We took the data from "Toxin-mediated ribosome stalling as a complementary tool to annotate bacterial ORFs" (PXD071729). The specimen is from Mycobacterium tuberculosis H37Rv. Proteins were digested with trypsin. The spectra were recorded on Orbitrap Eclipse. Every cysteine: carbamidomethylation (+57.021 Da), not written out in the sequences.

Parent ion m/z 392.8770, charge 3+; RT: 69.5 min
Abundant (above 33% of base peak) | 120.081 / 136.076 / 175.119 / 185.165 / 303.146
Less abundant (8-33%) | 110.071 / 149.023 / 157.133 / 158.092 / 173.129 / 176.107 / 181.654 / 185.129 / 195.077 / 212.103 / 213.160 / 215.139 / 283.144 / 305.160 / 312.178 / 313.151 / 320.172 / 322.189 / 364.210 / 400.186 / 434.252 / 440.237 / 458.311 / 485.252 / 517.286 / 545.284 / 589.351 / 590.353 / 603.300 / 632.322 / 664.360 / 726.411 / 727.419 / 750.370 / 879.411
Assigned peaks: 110.071 [immonium H], 120.081 [immonium F], 136.076 [immonium Y], 157.133 [a2], 158.092 [y1-NH3], 175.119 [y1], 185.129 [b2], 312.178 [y2], 440.237 [y3], 603.300 [y4], 750.370 [y5], 879.411 [y6]
Sequence: LALEFYQHR (confidence 99%)
PTMs: none
Precursor error: +0.4 ppm
Matched intensity: 44%
Source protein: Conserved protein (Rv0052, I6Y6S3)
Location: 178-186
Order taken from the database: L1-A2